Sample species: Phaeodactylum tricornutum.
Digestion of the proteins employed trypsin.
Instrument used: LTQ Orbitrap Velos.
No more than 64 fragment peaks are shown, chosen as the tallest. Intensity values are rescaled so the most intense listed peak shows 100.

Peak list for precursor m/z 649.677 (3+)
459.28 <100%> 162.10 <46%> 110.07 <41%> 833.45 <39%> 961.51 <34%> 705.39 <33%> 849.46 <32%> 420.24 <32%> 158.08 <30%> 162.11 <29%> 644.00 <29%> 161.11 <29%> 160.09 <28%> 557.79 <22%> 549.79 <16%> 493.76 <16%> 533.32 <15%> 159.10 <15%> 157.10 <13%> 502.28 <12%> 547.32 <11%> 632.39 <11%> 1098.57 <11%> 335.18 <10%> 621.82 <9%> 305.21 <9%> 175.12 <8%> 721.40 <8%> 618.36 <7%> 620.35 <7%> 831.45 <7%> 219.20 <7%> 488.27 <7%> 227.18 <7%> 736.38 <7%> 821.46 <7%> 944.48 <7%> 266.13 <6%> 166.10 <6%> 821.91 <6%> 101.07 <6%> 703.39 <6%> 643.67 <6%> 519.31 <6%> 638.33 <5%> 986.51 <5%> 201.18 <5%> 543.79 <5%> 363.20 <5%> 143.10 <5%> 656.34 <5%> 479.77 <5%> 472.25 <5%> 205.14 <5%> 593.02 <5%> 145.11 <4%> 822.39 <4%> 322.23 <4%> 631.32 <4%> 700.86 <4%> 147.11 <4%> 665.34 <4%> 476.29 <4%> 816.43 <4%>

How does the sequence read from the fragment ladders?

Neutral precursor mass: 1946.009 Da, from m/z 649.677 at charge 3+.

y ions read from the C-terminal end; the starting point is water plus a proton (19.018):
y1 175.12: +156.10 = R
y3 363.20: +188.08 = a gap that may be G + M, or S + T (this step gives no order)
y4 476.29: +113.09 = L/I
y5 547.32: +71.03 = A
y6 618.36: +71.04 = A
y7 705.39: +87.03 = S
y8 833.45: +128.06 = Q
y9 961.51: +128.06 = Q
y10 1098.57: +137.06 = H
MH+ exceeds the last y ion by 848.45, corresponding to a gap, not read here

Stepping through the b ions from the N-terminus, beginning from a proton (1.007):
b1 420.24: +419.23 = D with the terminal +304.21
b2 533.32: +113.08 = L/I
b3 620.35: +87.03 = S
b4 721.40: +101.05 = T
b5 849.46: +128.06 = Q
b6 986.51: +137.05 = H

That gives [iTRAQ8plex]-DLSTQHQQSAAL[188.08]R; these steps do not settle the rest. Mass does not tell L from I, so L stands for either.

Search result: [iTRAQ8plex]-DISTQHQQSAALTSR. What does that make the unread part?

188.08 = TS (calculated 188.080)
Total: 1946.012 Da calculated, 1946.009 Da from the precursor.

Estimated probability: 99%
Fragment matches: 110.07 (immonium H) | 833.45 (y8) | 961.51 (y9) | 705.39 (y7) | 849.46 (b5) | 420.24 (b1) | 644.00 (parent-17(3+)) | 557.79 (b7(2+)) | 549.79 (y10(2+)) | 493.76 (b6(2+)) | 533.32 (b2) | 547.32 (y5) | 1098.57 (y10) | 621.82 (b8(2+)) | 305.21 (intact tag) | 175.12 (y1) | 721.40 (b4) | 618.36 (y6) | 620.35 (b3) | 831.45 (b5-18) | 736.38 (b11(2+)) | 821.46 (a5) | 944.48 (y9-17) | 266.13 (int. QH) | 101.07 (immonium Q) | 703.39 (b4-18) | 643.67 (parent-18(3+)) | 986.51 (b6) | 363.20 (y3) | 656.34 (b9-18(2+)) | 472.25 (y9-18(2+)) | 700.86 (b10(2+)) | 665.34 (b9(2+)) | 476.29 (y4) | 816.43 (y8-17)